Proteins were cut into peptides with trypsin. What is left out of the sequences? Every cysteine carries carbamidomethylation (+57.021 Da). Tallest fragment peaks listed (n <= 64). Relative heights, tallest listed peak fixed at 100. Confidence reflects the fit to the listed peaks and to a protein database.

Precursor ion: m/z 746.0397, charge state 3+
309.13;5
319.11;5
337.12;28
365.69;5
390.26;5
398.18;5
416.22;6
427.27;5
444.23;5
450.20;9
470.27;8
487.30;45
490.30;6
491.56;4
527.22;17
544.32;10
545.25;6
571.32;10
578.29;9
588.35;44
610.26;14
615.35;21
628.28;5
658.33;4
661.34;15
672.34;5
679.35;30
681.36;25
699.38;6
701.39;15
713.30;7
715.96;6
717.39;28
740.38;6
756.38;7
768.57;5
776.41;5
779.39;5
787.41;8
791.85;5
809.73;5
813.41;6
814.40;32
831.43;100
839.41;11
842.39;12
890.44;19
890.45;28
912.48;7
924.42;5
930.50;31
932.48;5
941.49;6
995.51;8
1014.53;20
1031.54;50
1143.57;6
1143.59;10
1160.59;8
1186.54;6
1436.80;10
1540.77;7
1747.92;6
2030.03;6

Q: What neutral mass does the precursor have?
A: With 1.00728 as the proton mass, (m/z − 1.00728) × 3 = 2235.097 Da.

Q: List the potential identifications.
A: [Acetyl]-M[Oxidation]FLKTPNWETVNETPKSR
Match probability: 99%
Other contenders: n/a

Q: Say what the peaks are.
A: 309.13 [a2], 319.11 [b2-H2O], 337.12 [b2], 398.18 [internal PNW], 416.22 [y7²⁺], 450.20 [b3], 470.27 [y4-NH3], 487.30 [y4], 490.30 [internal FLKT], 527.22 [internal PNWE], 571.32 [y5-NH3], 578.29 [b4], 588.35 [y5], 615.35 [b5-CH4SO], 661.34 [b5-H2O], 679.35 [b5], 699.38 [y6-H2O], 717.39 [y6], 776.41 [b6], 779.39 [y13²⁺], 814.40 [y7-NH3], 831.43 [y7], 890.44 [b7], 912.48 [y8-H2O], 930.50 [y8], 941.49 [y16-H2O²⁺], 1014.53 [y9-NH3], 1031.54 [y9], 1143.57 [y10-NH3], 1160.59 [y10], 2030.03 [y17-NH3]

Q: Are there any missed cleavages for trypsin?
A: It contains 2, located after K4 and K16.

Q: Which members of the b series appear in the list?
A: b2, b3, b4, b5, b6 and b7.

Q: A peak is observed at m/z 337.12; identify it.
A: Identity of m/z 337.12: b2 - the first 2 residues (MF), charge 1+.

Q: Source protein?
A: Protein SRL3 (SRL3, P36167), residues 1 to 18.